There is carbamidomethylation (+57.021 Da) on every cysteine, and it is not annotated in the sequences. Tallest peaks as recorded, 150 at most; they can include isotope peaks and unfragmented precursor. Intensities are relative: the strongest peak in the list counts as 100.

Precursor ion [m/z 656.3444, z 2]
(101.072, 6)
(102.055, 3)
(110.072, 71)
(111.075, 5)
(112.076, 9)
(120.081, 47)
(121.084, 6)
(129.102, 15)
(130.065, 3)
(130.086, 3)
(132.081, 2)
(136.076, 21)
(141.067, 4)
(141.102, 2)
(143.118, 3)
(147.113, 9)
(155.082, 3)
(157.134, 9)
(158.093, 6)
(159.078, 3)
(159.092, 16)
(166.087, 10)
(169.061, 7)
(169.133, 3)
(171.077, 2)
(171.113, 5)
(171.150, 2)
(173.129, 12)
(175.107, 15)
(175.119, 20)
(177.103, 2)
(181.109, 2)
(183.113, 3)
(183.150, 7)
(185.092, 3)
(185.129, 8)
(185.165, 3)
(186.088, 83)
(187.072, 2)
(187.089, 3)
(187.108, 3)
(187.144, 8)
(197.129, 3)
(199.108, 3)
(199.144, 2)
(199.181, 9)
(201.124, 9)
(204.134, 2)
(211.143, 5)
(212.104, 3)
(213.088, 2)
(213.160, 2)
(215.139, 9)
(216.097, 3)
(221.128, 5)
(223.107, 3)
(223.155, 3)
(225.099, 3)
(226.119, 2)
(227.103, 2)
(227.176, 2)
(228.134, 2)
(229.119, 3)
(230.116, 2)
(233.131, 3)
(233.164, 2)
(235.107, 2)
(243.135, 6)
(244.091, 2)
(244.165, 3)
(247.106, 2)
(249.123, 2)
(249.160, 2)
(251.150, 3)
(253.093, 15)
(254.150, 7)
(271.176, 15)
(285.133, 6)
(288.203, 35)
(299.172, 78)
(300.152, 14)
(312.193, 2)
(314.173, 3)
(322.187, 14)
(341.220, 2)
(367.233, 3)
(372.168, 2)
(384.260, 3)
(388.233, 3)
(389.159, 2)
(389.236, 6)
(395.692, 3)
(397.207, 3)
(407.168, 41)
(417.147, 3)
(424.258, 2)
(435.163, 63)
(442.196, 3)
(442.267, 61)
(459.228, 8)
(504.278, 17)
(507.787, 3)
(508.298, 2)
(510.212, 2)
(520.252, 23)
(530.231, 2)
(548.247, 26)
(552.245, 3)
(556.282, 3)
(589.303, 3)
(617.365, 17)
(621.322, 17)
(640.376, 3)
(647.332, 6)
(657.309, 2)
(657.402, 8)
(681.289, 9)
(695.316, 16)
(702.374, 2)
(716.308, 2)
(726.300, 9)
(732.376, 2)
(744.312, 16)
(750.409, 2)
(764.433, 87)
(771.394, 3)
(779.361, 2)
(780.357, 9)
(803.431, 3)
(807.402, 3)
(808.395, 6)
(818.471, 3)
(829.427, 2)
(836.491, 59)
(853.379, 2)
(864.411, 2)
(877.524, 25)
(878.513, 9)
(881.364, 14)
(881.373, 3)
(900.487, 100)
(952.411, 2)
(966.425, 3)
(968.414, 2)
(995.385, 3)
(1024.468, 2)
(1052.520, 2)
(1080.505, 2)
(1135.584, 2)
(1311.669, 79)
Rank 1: [Gln->pyro-Glu]-QADHIFISEIR, strong
PTMs: cyclisation to pyroglutamate on the N-terminus | Molecular formula: C59H90N16O18 | Calculated monoisotopic mass: 1310.6619 Da | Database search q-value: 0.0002 | Stretches of unproven order: Q1-D3, S8-E9
Peak annotations: y1 at 175.119, y2 at 288.203, y4 at 504.278, y5 at 617.365, y6 at 764.433, y7 at 877.524, y8^2 at 507.787, b4 at 435.163, b5 at 548.247, b6 at 695.316, b7 at 808.395, b9 at 1024.468, y1-NH3 at 158.093, y2-NH3 at 271.176, b4-H2O at 417.147, b5-H2O at 530.231, a2 at 155.082, a4 at 407.168, a5 at 520.252, prec-H2O^2 at 647.332, prec at 1311.669, Imm-Q at 101.072, Imm-E at 102.055, Imm-H at 110.072, Imm-F at 120.081, Imm-H isotope at 111.075, Imm-F isotope at 121.084

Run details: Species: Sordaria macrospora. Experimental condition: material: mycelium; medium: biomalt maize medium (BMM), liquid; time: 3 days growth; extract: anti-TagRFP-T pulldown, in-gel tryptic digest. Proteolysis: trypsin. Mass spectrometer used: Q Exactive HF. The peak lists were processed by MaxQuant, which moves fragments of known charge to their 1+ m/z.